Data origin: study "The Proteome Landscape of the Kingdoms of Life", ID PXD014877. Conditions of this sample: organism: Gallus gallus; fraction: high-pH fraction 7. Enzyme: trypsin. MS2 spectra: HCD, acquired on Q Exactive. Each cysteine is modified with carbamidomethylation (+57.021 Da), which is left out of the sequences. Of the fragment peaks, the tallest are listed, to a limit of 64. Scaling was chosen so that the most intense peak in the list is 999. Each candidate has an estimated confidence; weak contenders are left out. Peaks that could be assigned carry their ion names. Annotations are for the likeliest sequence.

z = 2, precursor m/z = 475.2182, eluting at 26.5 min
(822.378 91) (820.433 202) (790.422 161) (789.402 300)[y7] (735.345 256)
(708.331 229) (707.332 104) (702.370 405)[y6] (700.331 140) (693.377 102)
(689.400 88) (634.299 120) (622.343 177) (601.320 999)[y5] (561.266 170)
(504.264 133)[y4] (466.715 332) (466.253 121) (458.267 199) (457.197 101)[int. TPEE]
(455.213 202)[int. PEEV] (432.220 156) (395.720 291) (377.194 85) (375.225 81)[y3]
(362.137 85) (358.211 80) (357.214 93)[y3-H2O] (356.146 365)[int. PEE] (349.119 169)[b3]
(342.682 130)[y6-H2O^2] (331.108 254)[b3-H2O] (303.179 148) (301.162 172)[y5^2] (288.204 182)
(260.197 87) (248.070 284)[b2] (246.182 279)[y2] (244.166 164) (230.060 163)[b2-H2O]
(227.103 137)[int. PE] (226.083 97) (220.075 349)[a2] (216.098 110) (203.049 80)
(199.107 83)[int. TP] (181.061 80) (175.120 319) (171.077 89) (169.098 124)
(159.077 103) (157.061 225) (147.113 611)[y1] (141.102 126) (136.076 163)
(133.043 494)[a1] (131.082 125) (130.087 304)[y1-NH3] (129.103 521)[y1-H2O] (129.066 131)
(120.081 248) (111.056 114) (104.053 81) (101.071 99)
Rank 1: CSTPEEVK
How sure: very strong, 99%
Not ruled out: none
Modified residues: only the fixed ones | Precursor mass error: -0.4 ppm | Matched intensity: 52% | Bond coverage: 7 of 7 | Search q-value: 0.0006 | Protein: Destrin (DSTN, P18359) | Protein positions: 23-30 | Protein's organism: Gallus gallus | Precursor neutral mass: 948.422 Da